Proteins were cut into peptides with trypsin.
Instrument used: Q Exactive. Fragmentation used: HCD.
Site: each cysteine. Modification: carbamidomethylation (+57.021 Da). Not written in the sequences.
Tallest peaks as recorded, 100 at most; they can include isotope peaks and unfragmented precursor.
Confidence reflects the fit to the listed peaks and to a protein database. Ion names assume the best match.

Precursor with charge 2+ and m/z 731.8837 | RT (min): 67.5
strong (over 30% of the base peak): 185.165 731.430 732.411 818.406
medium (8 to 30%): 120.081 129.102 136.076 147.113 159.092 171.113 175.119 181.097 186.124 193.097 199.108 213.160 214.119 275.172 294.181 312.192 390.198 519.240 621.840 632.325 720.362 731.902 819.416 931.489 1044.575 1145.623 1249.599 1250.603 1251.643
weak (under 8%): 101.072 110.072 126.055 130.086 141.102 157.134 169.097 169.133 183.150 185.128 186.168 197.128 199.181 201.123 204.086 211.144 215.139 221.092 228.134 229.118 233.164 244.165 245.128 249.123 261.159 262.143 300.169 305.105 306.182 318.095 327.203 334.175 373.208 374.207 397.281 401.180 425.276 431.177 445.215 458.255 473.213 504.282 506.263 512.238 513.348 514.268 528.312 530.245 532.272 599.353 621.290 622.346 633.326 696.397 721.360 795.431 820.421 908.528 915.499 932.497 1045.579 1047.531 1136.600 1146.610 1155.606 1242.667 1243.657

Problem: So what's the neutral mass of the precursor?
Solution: Mass (neutral) 1461.753 Da, computed as (m/z − 1.00728) × 2.

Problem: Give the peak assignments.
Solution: 147.11: y1+, 275.17: y3+, 390.20: y4+, 519.24: y5+, 632.33: y6+, 818.41: y7+, 931.49: y8+, 1044.58: y9+, 1145.62: y10+, 1242.67: y11+, 621.84: y11++, 221.09: b2+, 532.27: b5+, 129.10: y1-H2O+, 130.09: y1-NH3+, 201.12: y2-NH3+, 401.18: b4-H2O+, 514.27: b5-H2O+, 193.10: a2+, 504.28: a5+, 294.18: PTL-H2O internal, 312.19: PTL internal, 425.28: PTLL internal, 136.08: imm(Y), 159.09: imm(W), 622.35: y11++ 13C, 633.33: y6+ 13C, 819.42: y7+ 13C, 820.42: y7+ 13C2, 932.50: y8+ 13C, 1045.58: y9+ 13C

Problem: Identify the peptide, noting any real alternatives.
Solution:
- GYPTLLWIEN(deam)GAK - almost certain, 99%